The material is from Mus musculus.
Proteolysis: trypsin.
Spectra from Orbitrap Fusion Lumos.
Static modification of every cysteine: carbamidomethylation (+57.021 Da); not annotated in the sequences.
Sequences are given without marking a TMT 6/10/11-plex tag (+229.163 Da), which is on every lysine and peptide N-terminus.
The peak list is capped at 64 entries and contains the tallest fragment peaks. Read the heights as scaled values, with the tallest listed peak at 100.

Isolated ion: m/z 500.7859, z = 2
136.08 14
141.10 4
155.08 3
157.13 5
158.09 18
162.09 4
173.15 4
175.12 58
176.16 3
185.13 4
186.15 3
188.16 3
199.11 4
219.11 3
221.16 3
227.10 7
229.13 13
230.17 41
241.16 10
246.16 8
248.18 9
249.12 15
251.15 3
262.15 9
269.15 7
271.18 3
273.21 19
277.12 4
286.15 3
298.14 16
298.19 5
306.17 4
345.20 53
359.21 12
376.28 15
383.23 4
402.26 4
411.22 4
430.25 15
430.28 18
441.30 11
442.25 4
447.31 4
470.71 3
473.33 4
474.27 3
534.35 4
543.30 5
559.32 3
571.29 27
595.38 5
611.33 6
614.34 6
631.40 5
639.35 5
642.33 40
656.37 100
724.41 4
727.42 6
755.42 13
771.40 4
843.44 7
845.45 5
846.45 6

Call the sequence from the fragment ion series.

The neutral mass is 999.557 Da for the 2+ precursor at m/z 500.7859.

Starting from water plus a proton (19.018), the y series reads from the C-terminus:
y1 175.12: +156.10 = R
y2 246.16: +71.04 = A
y4 430.28: +184.12 = a gap that could be A + L/I
y5 559.32: +129.04 = E
y6 656.37: +97.05 = P
Between the last y ion and the whole peptide (MH+): 344.19 = D with the terminal +229.16

b ions read from the N-terminal end; the starting point is a proton (1.007):
b1 345.20: +344.19 = D with the terminal +229.16
b2 442.25: +97.05 = P
b3 571.29: +129.04 = E
b4 642.33: +71.04 = A
b5 755.42: +113.09 = L/I
From the last b ion to the whole peptide (MH+ - H2O): 227.13 = a gap that could be A + R, or L/I + N, or Q + V

The matched sequence, DPEALAR, has a theoretical mass of 999.555 Da. The ladders do not distinguish L from I.

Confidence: 90%
Lower-ranked matches: DPEAIAR (5%)
Interpreted peaks, taking the likeliest candidate:
157.13	int(AL-CO)
158.09	y1-NH3
175.12	y1
185.13	int(AL)
199.11	int(PE-CO)
227.10	int(PE)
229.13	y2-NH3
230.17	tag ion
246.16	y2
298.14	int(PEA)
345.20	b1
411.22	int(PEAL)
430.28	y4
442.25	b2
543.30	a3
559.32	y5
571.29	b3
614.34	a4
639.35	y6-NH3
642.33	b4
656.37	y6
727.42	a5
755.42	b5